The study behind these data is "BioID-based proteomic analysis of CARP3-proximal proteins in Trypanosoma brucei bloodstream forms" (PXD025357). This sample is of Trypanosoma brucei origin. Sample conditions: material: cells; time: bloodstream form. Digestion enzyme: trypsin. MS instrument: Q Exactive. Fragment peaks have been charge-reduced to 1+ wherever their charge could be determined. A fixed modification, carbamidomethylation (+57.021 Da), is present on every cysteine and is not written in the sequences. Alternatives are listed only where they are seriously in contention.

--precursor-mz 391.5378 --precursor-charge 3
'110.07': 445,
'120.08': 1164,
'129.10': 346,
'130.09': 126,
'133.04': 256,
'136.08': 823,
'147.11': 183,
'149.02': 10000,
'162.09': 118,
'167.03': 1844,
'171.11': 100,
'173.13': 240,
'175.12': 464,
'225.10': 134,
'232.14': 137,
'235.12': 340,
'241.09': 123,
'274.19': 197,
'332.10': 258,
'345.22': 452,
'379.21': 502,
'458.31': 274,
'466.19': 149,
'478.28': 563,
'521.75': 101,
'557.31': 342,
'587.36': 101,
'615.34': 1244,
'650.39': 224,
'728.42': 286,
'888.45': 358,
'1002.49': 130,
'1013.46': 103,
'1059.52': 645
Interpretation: IGNCLHVFGR
Est. probability: 0.99
Mods: only the fixed ones
Formula: C51H81N17O13S
Theoretical neutral mass: 1171.5920 Da
Precursor error: -0.4 ppm
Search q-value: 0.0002
Protein's organism: Trypanosoma brucei
Residues whose order the peaks leave open: none
Matched peaks:
- 110.07: immonium H
- 120.08: immonium F
- 133.04: immonium C(cam)
- 171.11: b2
- 175.12: y1
- 232.14: y2
- 332.10: int. GNC
- 379.21: y3
- 478.28: y4
- 521.75: y9-17^2
- 615.34: y5
- 728.42: y6
- 888.45: y7
- 1002.49: y8
- 1059.52: y9